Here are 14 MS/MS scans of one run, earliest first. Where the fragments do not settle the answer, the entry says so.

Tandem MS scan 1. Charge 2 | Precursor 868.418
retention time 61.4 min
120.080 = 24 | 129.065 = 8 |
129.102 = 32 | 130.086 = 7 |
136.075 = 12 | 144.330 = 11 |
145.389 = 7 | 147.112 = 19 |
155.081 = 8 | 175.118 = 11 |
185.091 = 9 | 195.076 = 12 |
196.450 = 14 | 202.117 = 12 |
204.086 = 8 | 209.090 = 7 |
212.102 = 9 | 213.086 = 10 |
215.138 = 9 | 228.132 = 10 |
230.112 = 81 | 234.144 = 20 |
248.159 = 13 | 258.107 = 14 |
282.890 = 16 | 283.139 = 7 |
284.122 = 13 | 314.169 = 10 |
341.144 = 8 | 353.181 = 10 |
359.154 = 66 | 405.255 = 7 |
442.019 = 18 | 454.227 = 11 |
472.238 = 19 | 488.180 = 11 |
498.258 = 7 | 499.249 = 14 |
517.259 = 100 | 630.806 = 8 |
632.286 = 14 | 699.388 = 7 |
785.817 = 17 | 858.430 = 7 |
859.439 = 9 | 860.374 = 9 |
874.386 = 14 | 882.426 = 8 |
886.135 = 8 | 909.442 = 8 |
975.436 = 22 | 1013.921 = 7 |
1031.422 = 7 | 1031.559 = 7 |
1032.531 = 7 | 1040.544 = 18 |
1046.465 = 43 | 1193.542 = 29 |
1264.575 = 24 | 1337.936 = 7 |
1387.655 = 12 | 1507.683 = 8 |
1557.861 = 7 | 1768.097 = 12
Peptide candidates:
1. TQELAFATNQDPADSK [0.90]
Modified residues: none; Cleavages seen: 11 of 15
Fragment annotation: Imm-F at 120.080, y1-H2O at 129.102, y1-NH3 at 130.086, y1 at 147.112, a2 at 202.117, b2-H2O at 212.102, b2-NH3 at 213.086, b2 at 230.112, y2 at 234.144, internal QE at 258.107, internal DPA at 284.122, internal ELA at 314.169, b3-H2O at 341.144, b3 at 359.154, b4-H2O at 454.227, b4 at 472.238, y5-H2O at 499.249, y5 at 517.259, y6 at 632.286, y8 at 874.386, y9 at 975.436, y10 at 1046.465, y11 at 1193.542, y12 at 1264.575

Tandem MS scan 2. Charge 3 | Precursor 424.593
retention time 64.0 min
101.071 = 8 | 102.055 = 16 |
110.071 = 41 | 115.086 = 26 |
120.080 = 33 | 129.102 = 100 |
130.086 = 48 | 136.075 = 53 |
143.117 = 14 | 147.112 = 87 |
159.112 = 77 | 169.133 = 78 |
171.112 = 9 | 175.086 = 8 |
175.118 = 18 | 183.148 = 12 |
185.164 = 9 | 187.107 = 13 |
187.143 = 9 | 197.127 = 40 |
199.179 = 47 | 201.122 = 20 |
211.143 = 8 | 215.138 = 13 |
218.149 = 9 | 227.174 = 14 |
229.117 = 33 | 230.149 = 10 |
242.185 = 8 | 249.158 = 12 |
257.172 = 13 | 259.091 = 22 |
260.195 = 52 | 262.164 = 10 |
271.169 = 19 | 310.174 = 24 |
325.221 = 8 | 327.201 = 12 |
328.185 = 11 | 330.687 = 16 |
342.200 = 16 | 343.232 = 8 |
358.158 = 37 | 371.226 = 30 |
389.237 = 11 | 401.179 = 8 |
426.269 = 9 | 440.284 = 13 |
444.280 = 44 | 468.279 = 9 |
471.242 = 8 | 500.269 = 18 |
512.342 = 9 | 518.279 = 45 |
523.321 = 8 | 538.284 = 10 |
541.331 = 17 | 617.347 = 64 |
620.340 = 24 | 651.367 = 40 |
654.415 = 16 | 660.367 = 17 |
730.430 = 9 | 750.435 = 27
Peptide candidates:
1. TKITPLVEEIK as its M+1 isotope [0.99]
Modified residues: none; Cleavages seen: 9 of 10
Fragment annotation: Imm-E at 102.055, y1-H2O at 129.102, y1-NH3 at 130.086, y1 at 147.112, b2 at 230.149, y2-H2O at 242.185, y2 at 260.195, b5-H2O^2 at 262.164, b5^2 at 271.169, b3-H2O at 325.221, internal LVE at 342.200, b3 at 343.232, internal VEE at 358.158, y3-H2O at 371.226, y3 at 389.237, b4-H2O at 426.269, internal KITP at 440.284, b4 at 444.280, internal LVEE at 471.242, y4-H2O at 500.269, y4 at 518.279, b5-H2O at 523.321, b5 at 541.331, y5 at 617.347, b6 at 654.415, y6 at 730.430

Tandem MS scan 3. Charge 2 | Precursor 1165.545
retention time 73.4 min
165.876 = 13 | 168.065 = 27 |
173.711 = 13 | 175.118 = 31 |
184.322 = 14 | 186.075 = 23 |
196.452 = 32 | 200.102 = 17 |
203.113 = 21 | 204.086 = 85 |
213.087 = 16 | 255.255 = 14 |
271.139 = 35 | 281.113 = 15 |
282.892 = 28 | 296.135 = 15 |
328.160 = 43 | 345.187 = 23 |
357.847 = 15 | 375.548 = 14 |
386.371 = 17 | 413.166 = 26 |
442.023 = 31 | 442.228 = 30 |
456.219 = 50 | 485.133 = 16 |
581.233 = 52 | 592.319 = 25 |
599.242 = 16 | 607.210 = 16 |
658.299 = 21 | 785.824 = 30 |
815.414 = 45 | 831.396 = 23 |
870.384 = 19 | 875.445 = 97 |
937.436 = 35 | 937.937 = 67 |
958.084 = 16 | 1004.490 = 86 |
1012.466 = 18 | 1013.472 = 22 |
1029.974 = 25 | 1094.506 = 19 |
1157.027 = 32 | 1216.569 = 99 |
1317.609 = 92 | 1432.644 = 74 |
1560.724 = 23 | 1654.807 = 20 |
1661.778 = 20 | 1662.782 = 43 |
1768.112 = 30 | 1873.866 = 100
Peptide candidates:
1. AAQGQPDTKDTPDEPWAFQAR as its M+1 isotope [0.99]
Modified residues: none; Cleavages seen: 12 of 20
Fragment annotation: y1 at 175.118, internal AQ at 200.102, internal PD at 213.087, b3 at 271.139, b4 at 328.160, internal PDTK at 442.228, b5 at 456.219, y5 at 592.319, internal PDTKDT at 658.299, y14^2 at 831.396, y7 at 875.445, y16^2 at 937.436, y16^2 iso1 at 937.937, y8 at 1004.490, b10 at 1012.466, b10 iso1 at 1013.472, y18^2 at 1029.974, y10 at 1216.569, y11 at 1317.609, y12 at 1432.644, y13 at 1560.724, y14 at 1661.778, y14 iso1 at 1662.782, y16 at 1873.866

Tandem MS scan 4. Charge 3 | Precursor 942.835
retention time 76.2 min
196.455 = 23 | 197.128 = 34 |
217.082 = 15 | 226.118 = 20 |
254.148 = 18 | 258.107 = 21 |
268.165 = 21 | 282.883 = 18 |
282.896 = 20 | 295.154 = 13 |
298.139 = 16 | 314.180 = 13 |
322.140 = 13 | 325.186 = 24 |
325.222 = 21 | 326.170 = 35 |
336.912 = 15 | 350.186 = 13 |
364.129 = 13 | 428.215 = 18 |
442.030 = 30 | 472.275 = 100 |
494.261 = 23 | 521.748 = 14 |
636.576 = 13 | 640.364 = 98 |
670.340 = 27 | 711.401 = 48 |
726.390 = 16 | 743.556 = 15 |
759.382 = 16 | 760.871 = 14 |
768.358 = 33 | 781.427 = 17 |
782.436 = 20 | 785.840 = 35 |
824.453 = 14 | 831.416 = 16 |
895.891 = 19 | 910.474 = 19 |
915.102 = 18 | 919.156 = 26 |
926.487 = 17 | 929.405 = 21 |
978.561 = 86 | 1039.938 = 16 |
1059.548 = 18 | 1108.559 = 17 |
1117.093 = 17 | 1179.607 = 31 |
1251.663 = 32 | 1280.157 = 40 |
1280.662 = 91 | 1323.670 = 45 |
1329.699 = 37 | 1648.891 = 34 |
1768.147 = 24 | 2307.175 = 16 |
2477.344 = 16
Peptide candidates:
1. APVGPSSIAAQEAPVKSEEPVAAPAPVEK [0.90]
Modified residues: none; Cleavages seen: 14 of 28; Termini: one end was not made by the enzyme
Fragment annotation: internal PV at 197.128, internal SE at 217.082, internal PVG at 254.148, internal QE at 258.107, b3 at 268.165, internal EAP at 298.139, b4 at 325.186, internal PVK at 325.222, internal EPV at 326.170, y4 at 472.275, internal PAPVE at 494.261, y6 at 640.364, internal PVKSEE at 670.340, y7 at 711.401, y14^2 at 726.390, y8 at 782.436, y16^2 at 824.453, y28^3 at 919.156, y10 at 978.561, y21^2 at 1059.548, b12 at 1108.559, b13 at 1179.607, y25^2 at 1251.663, y26^2 at 1280.157, y26^2 iso1 at 1280.662, y13 at 1323.670, y27^2 at 1329.699

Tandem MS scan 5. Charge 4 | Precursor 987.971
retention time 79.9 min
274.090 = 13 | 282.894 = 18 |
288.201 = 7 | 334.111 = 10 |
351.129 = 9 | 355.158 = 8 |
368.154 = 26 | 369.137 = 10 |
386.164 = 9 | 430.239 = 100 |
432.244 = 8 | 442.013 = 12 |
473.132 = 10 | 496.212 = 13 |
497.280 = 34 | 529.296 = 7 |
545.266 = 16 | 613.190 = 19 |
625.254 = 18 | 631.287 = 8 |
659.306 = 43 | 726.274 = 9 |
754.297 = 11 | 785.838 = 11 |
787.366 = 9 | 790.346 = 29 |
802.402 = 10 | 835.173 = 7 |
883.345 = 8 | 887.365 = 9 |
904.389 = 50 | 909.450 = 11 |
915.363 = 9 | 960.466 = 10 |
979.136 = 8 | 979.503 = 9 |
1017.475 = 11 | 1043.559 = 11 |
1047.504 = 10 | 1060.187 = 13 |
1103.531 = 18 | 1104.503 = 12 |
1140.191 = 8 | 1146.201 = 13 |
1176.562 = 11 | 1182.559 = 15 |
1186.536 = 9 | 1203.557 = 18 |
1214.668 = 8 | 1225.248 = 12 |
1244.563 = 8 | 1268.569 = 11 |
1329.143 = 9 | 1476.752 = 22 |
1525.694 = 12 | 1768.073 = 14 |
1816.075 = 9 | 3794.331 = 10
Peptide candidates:
1. EQQQEEEITAKVEPQNTIKDETTSSSLNMNDPASR as its M+1 isotope [0.85]
Modified residues: none; Cleavages seen: 9 of 34
Fragment annotation: internal EPQ at 355.158, b3-H2O at 368.154, b3-NH3 at 369.137, b3 at 386.164, y4 at 430.239, b4-H2O at 496.212, y5 at 545.266, b5-H2O at 625.254, y6 at 659.306, b6-H2O at 754.297, y7 at 790.346, b7-H2O at 883.345, y8-NH3 at 887.365, y8 at 904.389, y9 at 1017.475, y10 at 1104.503, y22^2 at 1203.557, b13-NH3 at 1525.694

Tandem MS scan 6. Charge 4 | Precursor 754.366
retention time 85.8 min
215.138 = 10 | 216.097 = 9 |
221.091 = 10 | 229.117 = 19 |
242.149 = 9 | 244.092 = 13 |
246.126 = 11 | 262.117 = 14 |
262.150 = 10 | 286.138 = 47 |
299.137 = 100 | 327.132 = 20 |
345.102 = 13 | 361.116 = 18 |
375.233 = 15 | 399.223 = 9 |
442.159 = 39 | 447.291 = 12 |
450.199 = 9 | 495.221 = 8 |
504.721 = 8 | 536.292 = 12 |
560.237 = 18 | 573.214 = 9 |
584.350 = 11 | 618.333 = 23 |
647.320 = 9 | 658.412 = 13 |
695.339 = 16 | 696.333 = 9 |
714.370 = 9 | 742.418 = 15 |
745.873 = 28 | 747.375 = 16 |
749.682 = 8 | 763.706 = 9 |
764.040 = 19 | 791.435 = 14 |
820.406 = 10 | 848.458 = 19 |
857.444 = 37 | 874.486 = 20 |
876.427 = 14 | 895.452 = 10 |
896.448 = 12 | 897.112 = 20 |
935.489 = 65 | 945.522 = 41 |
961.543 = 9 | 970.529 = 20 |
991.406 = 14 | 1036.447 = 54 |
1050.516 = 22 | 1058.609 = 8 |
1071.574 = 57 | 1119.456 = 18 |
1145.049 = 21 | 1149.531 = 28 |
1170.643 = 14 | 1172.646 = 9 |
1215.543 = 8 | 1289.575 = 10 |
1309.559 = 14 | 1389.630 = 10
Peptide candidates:
1. YYDLGLPYRDQTDDQVTIDSAHATKK as its M+1 isotope [0.80]
2. YYDLGLPYRDQ(deam)TDDQVTIDSAHATKK [0.05]
3. YYDLGLPYRDQTDDQ(deam)VTIDSAHATKK [0.05]
The extra dalton could be deamidation or an isotope peak.
Fragment annotation (top candidate): internal DLG at 286.138, a2 at 299.137, b2 at 327.132, internal DLGL at 399.223, b3 at 442.159, y4 at 447.291, y10^2 at 536.292, y5 at 584.350, y7 at 742.418, y20^3 at 763.706, y20^3 iso1 at 764.040, y22^3 at 820.406, y8 at 857.444, y24^3 at 896.448, y9 at 970.529, y10 at 1071.574, y20^2 at 1145.049, y11 at 1170.643, b21^2 at 1215.543

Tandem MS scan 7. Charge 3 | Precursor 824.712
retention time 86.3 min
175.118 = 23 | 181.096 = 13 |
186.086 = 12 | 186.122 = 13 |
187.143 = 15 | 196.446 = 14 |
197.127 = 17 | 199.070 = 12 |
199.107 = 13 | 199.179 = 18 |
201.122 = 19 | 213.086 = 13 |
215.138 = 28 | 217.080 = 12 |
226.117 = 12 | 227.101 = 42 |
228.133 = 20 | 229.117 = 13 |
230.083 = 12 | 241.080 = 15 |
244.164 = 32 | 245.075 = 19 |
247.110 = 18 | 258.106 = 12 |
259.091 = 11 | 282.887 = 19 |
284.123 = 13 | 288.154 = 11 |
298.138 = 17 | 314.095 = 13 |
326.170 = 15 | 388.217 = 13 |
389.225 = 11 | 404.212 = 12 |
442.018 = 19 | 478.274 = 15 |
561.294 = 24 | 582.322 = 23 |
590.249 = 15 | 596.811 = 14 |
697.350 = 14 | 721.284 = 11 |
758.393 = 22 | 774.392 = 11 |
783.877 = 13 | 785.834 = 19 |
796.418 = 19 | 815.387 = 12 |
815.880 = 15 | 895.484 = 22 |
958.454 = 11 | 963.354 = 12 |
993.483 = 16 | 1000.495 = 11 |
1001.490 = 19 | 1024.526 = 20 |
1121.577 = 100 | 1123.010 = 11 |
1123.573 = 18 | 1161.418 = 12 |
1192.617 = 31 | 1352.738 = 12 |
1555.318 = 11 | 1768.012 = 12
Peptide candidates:
1. VM(ox)EDVEEDESVAPEVVDSYGKK as its M+2 isotope [0.90]
Modified residues: oxidation on M2; Cleavages seen: 10 of 21
Fragment annotation: b2 at 247.110, internal APE at 298.138, internal PEV at 326.170, y10^2 at 561.294, y5 at 582.322, b5 at 590.249, y11^2 at 596.811, y6 at 697.350, y7 at 796.418, y8 at 895.484, b8 at 963.354, y9 at 1024.526, y10 at 1121.577, b10-H2O at 1161.418, y11 at 1192.617

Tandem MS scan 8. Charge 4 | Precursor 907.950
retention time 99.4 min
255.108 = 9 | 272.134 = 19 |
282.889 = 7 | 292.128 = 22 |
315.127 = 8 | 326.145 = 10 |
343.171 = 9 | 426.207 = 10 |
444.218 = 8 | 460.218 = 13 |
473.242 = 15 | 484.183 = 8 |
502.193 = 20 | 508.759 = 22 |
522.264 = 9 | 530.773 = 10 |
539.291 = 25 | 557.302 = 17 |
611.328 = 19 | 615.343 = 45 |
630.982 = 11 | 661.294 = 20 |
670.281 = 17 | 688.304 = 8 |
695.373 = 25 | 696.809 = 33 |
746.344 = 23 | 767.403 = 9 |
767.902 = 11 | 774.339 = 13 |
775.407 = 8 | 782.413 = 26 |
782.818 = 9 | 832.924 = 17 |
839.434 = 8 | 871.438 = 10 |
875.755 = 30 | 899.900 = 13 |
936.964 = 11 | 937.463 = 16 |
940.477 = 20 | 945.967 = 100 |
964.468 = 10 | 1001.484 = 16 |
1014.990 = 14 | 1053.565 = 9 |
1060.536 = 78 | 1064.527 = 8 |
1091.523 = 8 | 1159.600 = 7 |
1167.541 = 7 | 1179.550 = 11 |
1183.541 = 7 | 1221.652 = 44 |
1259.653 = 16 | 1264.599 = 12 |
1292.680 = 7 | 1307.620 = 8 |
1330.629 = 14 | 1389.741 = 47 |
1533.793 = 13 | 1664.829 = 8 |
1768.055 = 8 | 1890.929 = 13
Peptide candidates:
1. NR(cit)ATLPQYASSASVYQPEMGSPAPAITSHPGVTNK [0.99]
Modified residues: citrullination on R2; Cleavages seen: 18 of 34
Fragment annotation: b2-NH3 at 255.108, b2 at 272.134, internal QY at 292.128, b3-NH3 at 326.145, b3 at 343.171, b4-H2O at 426.207, b4 at 444.218, internal PQYA at 460.218, b8^2 at 473.242, internal PEMGS at 502.193, b9^2 at 508.759, b5-H2O at 539.291, b5 at 557.302, y12^2 at 611.328, y6 at 615.343, y19^3 at 630.982, y14^2 at 695.373, y16^2 at 767.403, y16^2 iso1 at 767.902, b7 at 782.413, y17^2 at 832.924, y8 at 839.434, y19-H2O^2 at 936.964, y19-NH3^2 at 937.463, y9 at 940.477, y19^2 at 945.967, y20-NH3^2 at 1001.484, y10 at 1053.565, y21^2 at 1091.523, y12 at 1221.652, y13 at 1292.680, b13-H2O at 1330.629, y14 at 1389.741, y16 at 1533.793, y17 at 1664.829, y19 at 1890.929

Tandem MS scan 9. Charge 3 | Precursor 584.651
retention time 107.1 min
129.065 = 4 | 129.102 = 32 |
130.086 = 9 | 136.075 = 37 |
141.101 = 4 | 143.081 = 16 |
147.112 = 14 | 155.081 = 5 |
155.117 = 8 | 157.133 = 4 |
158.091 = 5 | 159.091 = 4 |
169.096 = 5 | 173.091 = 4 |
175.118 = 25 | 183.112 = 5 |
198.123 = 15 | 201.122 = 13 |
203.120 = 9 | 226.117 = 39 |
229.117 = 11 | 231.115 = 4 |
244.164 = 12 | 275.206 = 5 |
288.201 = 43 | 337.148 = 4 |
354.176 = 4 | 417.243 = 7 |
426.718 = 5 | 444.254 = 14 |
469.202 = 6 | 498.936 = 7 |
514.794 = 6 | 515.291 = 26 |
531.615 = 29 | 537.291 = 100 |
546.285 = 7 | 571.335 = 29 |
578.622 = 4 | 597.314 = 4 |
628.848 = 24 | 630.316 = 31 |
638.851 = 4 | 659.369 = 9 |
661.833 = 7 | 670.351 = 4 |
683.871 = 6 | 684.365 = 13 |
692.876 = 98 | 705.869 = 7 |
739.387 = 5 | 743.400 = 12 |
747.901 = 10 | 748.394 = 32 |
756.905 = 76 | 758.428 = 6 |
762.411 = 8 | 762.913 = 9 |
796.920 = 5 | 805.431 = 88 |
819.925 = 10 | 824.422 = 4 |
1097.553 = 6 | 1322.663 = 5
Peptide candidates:
1. AAPQQDLNRVLEEIR [0.99]
Modified residues: none; Cleavages seen: 11 of 14; Termini: one end was not made by the enzyme
Fragment annotation: internal AP-CO at 141.101, b2 at 143.081, y1-NH3 at 158.091, internal AP at 169.096, y1 at 175.118, internal PQ-CO at 198.123, internal DL-CO at 201.122, internal PQ at 226.117, internal DL at 229.117, y2 at 288.201, internal PQQ at 354.176, y3 at 417.243, internal PQQD at 469.202, y8^2 at 514.794, y13^3 at 537.291, y4 at 546.285, y9^2 at 571.335, y10^2 at 628.848, y5 at 659.369, y11-H2O^2 at 683.871, y11-NH3^2 at 684.365, y11^2 at 692.876, y12-H2O^2 at 747.901, y12-NH3^2 at 748.394, y12^2 at 756.905, y13-NH3^2 at 796.920, y13^2 at 805.431

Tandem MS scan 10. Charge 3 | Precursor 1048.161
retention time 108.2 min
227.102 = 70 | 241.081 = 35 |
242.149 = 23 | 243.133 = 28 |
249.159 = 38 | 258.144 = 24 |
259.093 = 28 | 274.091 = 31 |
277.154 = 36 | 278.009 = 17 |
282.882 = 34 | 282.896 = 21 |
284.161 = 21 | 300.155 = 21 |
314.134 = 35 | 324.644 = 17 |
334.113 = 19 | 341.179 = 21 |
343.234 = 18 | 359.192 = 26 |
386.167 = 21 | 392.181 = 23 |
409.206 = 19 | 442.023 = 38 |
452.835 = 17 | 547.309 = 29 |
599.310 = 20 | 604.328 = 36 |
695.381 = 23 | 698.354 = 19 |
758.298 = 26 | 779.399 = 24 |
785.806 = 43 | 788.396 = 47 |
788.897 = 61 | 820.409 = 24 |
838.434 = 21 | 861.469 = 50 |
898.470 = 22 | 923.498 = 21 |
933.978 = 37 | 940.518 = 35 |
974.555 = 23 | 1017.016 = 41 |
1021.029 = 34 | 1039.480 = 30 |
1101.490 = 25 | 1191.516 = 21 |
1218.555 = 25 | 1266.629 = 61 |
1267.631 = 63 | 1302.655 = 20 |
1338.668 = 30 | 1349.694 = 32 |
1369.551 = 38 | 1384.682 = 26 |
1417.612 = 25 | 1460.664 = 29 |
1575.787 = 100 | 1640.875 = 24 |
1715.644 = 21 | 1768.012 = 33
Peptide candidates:
1. LYVGSDSESNNSDVVPESSSNINSISALEK as its M+1 isotope [0.30]
2. LYVGSDSESN(deam)NSDVVPESSSNINSISALEK [0.15]
3. LYVGSDSESNN(deam)SDVVPESSSNINSISALEK [0.15]
The extra dalton could be deamidation or an isotope peak.
Fragment annotation (top candidate): a2 at 249.159, y2-H2O at 258.144, b2 at 277.154, internal PES at 314.134, internal SISA at 359.192, y5 at 547.309, y15-H2O^2 at 779.399, y15^2 at 788.396, y15^2 iso1 at 788.897, y8 at 861.469, y9 at 974.555, y13 at 1349.694, y15 at 1575.787

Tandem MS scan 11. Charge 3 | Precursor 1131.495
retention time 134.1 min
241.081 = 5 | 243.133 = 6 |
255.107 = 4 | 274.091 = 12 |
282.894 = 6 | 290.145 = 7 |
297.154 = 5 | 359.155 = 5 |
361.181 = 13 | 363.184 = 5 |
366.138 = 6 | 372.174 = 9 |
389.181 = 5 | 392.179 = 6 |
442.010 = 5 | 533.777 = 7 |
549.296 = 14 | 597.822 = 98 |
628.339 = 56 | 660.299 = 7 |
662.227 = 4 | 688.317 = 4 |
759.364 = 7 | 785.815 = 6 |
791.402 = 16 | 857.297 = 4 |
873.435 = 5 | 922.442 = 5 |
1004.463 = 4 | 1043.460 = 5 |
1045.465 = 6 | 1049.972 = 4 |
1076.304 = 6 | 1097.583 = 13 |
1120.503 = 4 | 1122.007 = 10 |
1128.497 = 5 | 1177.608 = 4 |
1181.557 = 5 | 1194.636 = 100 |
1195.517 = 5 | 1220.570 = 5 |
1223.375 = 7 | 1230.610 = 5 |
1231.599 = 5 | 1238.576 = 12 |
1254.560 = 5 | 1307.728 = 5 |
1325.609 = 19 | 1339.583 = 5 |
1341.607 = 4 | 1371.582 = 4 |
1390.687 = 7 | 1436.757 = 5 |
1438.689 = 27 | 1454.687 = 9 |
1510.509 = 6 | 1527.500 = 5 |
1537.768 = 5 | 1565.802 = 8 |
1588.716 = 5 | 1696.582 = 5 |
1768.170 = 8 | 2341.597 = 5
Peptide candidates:
1. QETC(cam)DNDDDFTEGWIEELPPGVQGC(cam)VRPK as its M+1 isotope [0.55]
2. QETC(cam)DN(deam)DDDFTEGWIEELPPGVQGC(cam)VRPK [0.30]
The extra dalton could be deamidation or an isotope peak.
Fragment annotation (top candidate): b2-NH3 at 241.081, internal IE at 243.133, b3 at 359.155, internal IEE at 372.174, y10^2 at 549.296, y11^2 at 597.822, y27^3 at 1045.465, b9-NH3 at 1076.304, y10 at 1097.583, y11-NH3 at 1177.608, y11 at 1194.636, b10-NH3 at 1223.375, y12 at 1307.728, y13 at 1436.757, b13 at 1527.500, y14 at 1565.802, b14-NH3 at 1696.582

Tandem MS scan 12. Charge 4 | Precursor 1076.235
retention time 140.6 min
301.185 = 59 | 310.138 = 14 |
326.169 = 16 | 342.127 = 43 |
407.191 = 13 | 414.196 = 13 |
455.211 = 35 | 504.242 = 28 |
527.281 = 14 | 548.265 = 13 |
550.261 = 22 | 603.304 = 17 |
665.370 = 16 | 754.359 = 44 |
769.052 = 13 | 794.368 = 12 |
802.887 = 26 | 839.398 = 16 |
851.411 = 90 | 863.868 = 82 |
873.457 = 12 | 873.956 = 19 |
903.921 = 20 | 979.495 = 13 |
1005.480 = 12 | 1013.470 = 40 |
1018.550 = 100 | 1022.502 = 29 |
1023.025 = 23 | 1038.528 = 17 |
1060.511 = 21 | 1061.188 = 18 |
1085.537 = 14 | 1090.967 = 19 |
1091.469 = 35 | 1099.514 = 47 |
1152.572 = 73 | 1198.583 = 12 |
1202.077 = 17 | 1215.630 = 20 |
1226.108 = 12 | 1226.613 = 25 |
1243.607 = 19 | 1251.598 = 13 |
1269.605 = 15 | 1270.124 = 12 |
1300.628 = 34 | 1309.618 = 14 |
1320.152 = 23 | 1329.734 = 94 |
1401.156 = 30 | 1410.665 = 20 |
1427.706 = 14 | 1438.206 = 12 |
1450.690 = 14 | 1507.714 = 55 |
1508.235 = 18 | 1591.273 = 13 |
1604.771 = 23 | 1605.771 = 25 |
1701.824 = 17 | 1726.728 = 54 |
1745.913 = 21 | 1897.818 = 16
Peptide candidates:
1. LVTPHDRMAPFDGSAWEEEDDEAPPPPDVPYYNNFPGK as its M+2 isotope [0.60]
Fragment annotation: y3 at 301.185, internal PPD at 310.138, internal PPPD at 407.191, internal PPPPD at 504.242, y9^2 at 550.261, y13^2 at 754.359, y14-NH3^2 at 794.368, y14^2 at 802.887, y7 at 839.398, y15^2 at 851.411, y9 at 1099.514, y10 at 1198.583, y12 at 1410.665, y13 at 1507.714, y14 at 1604.771, y14 iso1 at 1605.771, y15 at 1701.824

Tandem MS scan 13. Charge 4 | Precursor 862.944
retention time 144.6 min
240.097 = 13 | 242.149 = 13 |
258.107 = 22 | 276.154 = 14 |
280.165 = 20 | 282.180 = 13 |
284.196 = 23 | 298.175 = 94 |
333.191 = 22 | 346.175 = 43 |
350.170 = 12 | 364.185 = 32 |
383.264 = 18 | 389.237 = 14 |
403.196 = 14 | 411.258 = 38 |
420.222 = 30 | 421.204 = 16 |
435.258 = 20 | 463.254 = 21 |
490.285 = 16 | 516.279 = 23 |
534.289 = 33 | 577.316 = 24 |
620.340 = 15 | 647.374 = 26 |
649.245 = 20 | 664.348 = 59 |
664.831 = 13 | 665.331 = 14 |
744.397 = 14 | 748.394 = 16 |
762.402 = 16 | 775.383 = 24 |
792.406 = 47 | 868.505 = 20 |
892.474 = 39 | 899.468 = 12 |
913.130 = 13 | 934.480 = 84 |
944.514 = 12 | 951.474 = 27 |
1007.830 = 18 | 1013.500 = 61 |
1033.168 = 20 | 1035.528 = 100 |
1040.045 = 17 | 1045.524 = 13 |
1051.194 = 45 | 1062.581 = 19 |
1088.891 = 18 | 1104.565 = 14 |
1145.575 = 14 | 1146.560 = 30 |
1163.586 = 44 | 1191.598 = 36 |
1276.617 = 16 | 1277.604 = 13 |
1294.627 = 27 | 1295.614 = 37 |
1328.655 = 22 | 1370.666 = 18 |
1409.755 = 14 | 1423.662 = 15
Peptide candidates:
1. SPLLWDTSRQDAPLAVLEQHSDQLQSLSWK [0.75]
Fragment annotation: b3-H2O at 280.165, internal APL at 282.180, internal LAV at 284.196, b3 at 298.175, y2 at 333.191, a4 at 383.264, y3-NH3 at 403.196, b4 at 411.258, y3 at 420.222, y4-NH3 at 516.279, y5 at 620.340, y11^2 at 664.831, y11^2 iso1 at 665.331, y6 at 748.394, y24^3 at 913.130, y25^3 at 951.474, y26^3 at 1013.500, y18^2 at 1040.045, y27^3 at 1051.194, y28^3 at 1088.891, y9 at 1104.565, y10 at 1191.598, b23^2 at 1294.627, y11 at 1328.655, b12 at 1370.666

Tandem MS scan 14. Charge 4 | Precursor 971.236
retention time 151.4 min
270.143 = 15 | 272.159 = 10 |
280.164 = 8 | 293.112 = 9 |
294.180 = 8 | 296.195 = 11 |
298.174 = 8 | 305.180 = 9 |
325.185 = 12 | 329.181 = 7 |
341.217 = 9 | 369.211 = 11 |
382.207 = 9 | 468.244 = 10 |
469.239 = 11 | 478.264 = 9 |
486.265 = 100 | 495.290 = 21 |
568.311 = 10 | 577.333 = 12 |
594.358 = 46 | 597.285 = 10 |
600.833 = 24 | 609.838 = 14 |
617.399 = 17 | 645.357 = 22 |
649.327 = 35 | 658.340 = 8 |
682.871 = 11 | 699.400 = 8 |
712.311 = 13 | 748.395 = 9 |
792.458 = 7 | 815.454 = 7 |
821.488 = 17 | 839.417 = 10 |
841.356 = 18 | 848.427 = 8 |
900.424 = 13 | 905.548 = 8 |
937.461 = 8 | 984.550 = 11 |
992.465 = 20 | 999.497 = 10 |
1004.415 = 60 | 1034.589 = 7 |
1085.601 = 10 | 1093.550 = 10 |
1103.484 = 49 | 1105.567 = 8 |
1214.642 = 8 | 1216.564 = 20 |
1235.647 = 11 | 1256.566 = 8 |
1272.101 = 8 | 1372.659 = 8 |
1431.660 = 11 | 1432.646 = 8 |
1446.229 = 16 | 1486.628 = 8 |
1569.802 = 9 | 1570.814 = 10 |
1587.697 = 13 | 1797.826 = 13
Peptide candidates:
1. NPLGLVPTLETTAGEVIYESPITCDYLDEVYPQNK [0.90]
Modified residues: none; Cleavages seen: 13 of 34
Fragment annotation: internal VPT-H2O at 280.164, internal VPT at 298.174, b3 at 325.185, b4 at 382.207, y4-NH3 at 469.239, b5-NH3 at 478.264, y4 at 486.265, b5 at 495.290, b6-NH3 at 577.333, b6 at 594.358, y5 at 649.327, y6 at 748.395, b8 at 792.458, b9 at 905.548, y8 at 992.465, b10 at 1034.589, y13 at 1587.697, y15 at 1797.826

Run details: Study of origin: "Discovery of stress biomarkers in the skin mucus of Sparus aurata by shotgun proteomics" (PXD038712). Source species: Sparus aurata. The sample: material: skin mucus; treatment: hypoxia. The proteins had been digested by trypsin. For these measurements the instrument was Q Exactive.